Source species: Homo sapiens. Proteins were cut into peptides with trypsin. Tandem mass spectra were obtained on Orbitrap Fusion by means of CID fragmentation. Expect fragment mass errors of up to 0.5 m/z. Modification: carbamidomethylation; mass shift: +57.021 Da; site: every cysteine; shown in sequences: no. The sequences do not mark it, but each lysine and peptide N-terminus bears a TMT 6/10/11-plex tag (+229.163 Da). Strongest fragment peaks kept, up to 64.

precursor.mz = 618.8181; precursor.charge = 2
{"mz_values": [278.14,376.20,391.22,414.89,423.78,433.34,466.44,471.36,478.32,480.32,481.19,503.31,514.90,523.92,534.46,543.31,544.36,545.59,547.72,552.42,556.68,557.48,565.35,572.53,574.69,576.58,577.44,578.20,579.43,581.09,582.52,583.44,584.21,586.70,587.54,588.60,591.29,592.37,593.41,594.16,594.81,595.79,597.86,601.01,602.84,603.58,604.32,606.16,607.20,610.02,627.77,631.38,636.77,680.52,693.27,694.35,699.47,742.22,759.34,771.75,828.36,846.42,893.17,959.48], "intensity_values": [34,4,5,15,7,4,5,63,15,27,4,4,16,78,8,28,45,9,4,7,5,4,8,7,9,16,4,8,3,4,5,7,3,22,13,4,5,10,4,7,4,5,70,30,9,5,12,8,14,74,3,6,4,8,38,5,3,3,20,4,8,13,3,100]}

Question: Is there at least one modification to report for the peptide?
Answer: Modifications to report: none.

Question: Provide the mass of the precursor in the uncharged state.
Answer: 1235.622 Da, from (m/z − 1.00728) × 2.

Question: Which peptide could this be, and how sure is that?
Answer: NTVSQSISGD
Probability correct: 99%
Other possibilities: nothing close

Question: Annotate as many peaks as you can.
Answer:
mz,ion
959.48,b7+
610.02,precursor-H2O++
544.36,b3+
693.27,y7+
278.14,y3+
759.34,b5+
478.32,y5+
846.42,b6+
606.16,y6+
828.36,b6-H2O+
631.38,b4+
391.22,y4+
694.35,y7+ 13C

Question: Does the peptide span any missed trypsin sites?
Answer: No missed sites.

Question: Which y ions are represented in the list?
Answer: y3, y4, y5, y6 and y7.